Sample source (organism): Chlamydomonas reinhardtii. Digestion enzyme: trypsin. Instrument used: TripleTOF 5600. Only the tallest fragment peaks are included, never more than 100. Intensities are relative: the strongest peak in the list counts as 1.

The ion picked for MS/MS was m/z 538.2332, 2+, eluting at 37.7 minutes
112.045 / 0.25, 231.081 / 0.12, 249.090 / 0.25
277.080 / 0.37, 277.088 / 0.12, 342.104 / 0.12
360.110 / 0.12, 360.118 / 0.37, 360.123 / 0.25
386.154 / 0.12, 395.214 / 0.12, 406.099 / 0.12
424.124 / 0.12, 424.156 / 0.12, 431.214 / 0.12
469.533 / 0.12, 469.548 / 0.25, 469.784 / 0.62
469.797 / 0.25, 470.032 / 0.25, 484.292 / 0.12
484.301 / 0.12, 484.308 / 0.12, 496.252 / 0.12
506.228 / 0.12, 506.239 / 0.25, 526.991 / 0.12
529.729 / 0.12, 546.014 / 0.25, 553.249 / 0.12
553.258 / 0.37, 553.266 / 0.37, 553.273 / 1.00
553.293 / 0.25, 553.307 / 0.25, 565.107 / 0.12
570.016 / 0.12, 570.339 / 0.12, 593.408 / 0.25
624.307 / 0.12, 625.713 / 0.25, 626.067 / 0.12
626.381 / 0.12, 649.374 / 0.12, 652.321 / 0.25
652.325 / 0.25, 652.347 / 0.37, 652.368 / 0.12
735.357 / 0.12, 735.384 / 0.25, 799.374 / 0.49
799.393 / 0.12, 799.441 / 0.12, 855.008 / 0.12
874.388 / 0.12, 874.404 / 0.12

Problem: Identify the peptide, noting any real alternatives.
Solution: M(ox)EM(ox)VGTGYR
Confidence in the match: very high
Other contenders: nothing close

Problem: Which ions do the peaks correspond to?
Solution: a2+ = 249.090 | b2+ = 277.088 | b3-CH4SO+ = 360.123 | b3+ = 424.124 | y4+ = 496.252 | y5+ = 553.273 | y6+ = 652.347 | y7-CH4SO+ = 735.384 | y7+ = 799.374